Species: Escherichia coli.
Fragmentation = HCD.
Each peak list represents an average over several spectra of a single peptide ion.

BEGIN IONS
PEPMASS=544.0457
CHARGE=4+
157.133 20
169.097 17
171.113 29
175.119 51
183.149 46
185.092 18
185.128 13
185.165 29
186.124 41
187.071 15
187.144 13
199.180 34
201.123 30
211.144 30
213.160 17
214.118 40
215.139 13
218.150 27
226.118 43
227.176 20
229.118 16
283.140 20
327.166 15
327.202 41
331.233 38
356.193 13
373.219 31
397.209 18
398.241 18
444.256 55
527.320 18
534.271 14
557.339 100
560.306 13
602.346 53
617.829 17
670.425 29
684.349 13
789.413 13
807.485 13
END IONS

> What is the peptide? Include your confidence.
PQTTELDGKPLADHLLAPTR
ID confidence: very high

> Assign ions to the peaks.
157.133 (int LA-CO); 169.097 (int AP); 175.119 (y1); 183.149 (int PL-CO); 185.128 (int LA); 186.124 (int GK); 187.071 (int AD); 199.180 (int LL-CO); 201.123 (int LD-CO); 211.144 (int PL); 214.118 (y4-NH3^2); 226.118 (b2); 227.176 (int LL); 229.118 (int LD); 327.166 (b3); 327.202 (y6-NH3^2); 356.193 (y3-NH3); 373.219 (y3); 397.209 (int PLAD); 444.256 (y4); 534.271 (b10^2); 557.339 (y5); 602.346 (y11^2); 670.425 (y6); 807.485 (y7)

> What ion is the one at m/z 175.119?
The signal at m/z 175.119 is annotated y1: the last residue (R), charge 1+.

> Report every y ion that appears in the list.
y1, y3, y4, y5, y6, y7 and y11.